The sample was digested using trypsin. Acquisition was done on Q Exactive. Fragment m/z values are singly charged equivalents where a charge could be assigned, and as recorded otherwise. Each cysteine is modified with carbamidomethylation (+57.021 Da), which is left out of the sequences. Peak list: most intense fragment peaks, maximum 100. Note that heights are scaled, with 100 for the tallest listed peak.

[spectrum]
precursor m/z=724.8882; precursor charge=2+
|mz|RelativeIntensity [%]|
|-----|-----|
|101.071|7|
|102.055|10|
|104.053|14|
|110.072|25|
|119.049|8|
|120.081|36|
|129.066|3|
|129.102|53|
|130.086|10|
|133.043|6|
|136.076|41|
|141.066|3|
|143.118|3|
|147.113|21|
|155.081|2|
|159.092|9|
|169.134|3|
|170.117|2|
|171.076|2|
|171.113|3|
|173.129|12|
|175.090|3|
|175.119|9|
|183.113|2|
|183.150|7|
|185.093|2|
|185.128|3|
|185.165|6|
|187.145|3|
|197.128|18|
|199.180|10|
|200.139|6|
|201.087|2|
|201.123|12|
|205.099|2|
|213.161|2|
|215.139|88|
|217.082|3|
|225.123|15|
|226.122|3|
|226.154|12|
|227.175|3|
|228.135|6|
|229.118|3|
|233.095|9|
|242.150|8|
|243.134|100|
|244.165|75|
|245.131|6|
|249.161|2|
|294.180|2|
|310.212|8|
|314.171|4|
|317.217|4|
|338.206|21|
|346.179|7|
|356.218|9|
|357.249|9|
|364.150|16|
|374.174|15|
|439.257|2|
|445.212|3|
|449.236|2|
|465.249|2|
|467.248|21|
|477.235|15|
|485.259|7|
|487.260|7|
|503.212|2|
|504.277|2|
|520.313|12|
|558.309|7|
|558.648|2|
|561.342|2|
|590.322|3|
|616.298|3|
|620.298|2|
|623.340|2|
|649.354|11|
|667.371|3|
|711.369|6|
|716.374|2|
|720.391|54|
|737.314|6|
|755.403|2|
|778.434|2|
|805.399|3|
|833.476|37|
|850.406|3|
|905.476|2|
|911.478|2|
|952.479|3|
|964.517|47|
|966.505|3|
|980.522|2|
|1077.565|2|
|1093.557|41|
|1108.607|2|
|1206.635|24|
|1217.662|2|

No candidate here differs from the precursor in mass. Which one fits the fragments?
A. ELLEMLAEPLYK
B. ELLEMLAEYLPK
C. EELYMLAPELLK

ELLEMLAEYLPK, labeled B. Number of matched b and y ions: 12 for A, 14 for B and 2 for C.

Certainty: 99%
Fragment assignments: 102.055 -> a1; 104.053 -> immonium M; 129.102 -> y1-H2O; 130.086 -> y1-NH3; 136.076 -> immonium Y; 147.113 -> y1; 185.128 -> LA internal; 199.180 -> LL-CO internal; 201.087 -> AE internal; 215.139 -> a2; 225.123 -> b2-H2O; 226.154 -> y2-H2O; 227.175 -> LL internal; 243.134 -> b2; 244.165 -> y2; 245.131 -> ML internal; 314.171 -> LAE internal; 338.206 -> b3-H2O; 356.218 -> b3; 357.249 -> y3; 364.150 -> AEY internal; 374.174 -> LEM internal; 445.212 -> EMLA internal; 467.248 -> b4-H2O; 477.235 -> LAEY internal; 485.259 -> b4; 487.260 -> LLEM internal; 520.313 -> y4; 616.298 -> b5; 649.354 -> y5; 711.369 -> b6-H2O; 716.374 -> precursor-NH3 2+; 720.391 -> y6; 833.476 -> y7; 964.517 -> y8; 1093.557 -> y9; 1206.635 -> y10